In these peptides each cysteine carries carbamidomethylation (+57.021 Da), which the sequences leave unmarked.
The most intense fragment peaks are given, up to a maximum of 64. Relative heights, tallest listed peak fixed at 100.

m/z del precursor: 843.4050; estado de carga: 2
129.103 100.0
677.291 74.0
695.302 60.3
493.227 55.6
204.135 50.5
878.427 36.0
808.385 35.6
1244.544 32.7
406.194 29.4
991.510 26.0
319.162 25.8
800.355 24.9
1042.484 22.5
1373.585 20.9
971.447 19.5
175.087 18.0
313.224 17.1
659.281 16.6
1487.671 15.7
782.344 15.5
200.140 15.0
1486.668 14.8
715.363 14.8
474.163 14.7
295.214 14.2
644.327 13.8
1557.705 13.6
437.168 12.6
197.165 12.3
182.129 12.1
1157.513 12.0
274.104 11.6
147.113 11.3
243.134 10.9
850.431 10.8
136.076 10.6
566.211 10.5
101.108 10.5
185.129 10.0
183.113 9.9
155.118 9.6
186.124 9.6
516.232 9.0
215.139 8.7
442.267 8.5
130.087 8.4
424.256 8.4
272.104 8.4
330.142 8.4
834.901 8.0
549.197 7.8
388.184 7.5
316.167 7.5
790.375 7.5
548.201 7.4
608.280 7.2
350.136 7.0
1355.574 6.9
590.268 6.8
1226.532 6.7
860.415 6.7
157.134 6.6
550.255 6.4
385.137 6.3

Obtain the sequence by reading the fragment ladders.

Neutral precursor mass: 1684.795 Da, from m/z 843.4050 at charge 2+.

Start at 19.018 (water plus a proton) and follow the y series from the C-terminus:
y1 147.113: +128.095 = K
y2 204.135: +57.022 = G
y3 319.162: +115.027 = D
y4 406.194: +87.032 = S
y5 493.227: +87.033 = S
y? 695.302: +202.075 = possibly A + M, or D + S (order not shown)
y? 808.385: +113.083 = L/I
y? 971.447: +163.062 = Y
y? 1042.484: +71.037 = A
y? 1157.513: +115.029 = D
y? 1244.544: +87.031 = S
y? 1373.585: +129.041 = E
y? 1486.668: +113.083 = L/I
y? 1557.705: +71.037 = A
From the last y ion to the intact peptide (MH+): 128.10 = K

b ladder, read from the N-terminal end, beginning with a proton (1.007):
b2 200.140: +199.133 = possibly A + K (order not shown)
b3 313.224: +113.084 = L/I
b4 442.267: +129.043 = E
b6 644.327: +202.060 = possibly A + M, or D + S (order not shown)
b7 715.363: +71.036 = A
b8 878.427: +163.064 = Y
b9 991.510: +113.083 = L/I

These steps get as far as KALESDAYL<202.075>SSDGK, leaving the gaps open. L = Leu or Ile.

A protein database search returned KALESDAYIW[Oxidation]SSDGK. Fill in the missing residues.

202.075: W[Oxidation], 202.074 by calculation
Whole peptide: calculated 1684.794 Da, measured 1684.795.

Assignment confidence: near certain, 99%
Interpreted peaks:
y1-H2O+: 129.10
y6-H2O+: 677.29
y6+: 695.30
y5+: 493.23
y2+: 204.14
b8+: 878.43
y7+: 808.39
y11+: 1244.54
y4+: 406.19
b9+: 991.51
y3+: 319.16
y9+: 1042.48
y12+: 1373.59
y8+: 971.45
b3+: 313.22
y13+ isotope: 1487.67
b2+: 200.14
y13+: 1486.67
b7+: 715.36
b3-H2O+: 295.21
b6+: 644.33
y14+: 1557.71
internal-SDAY: 437.17
b2-H2O+: 182.13
y10+: 1157.51
internal-SDA: 274.10
y1+: 147.11
internal-LE: 243.13
a8+: 850.43
immonium Y: 136.08
a1+: 101.11
internal-AL: 185.13
b2-NH3+: 183.11
y2-H2O+: 186.12
internal-LE-CO: 215.14
b4+: 442.27
y1-NH3+: 130.09
b4-H2O+: 424.26
y4-H2O+: 388.18
internal-IW[Oxidation]: 316.17
y7-H2O+: 790.38
internal-DAY: 350.14
y12-H2O+: 1355.57
y11-H2O+: 1226.53
b8-H2O+: 860.42
internal-AL-CO: 157.13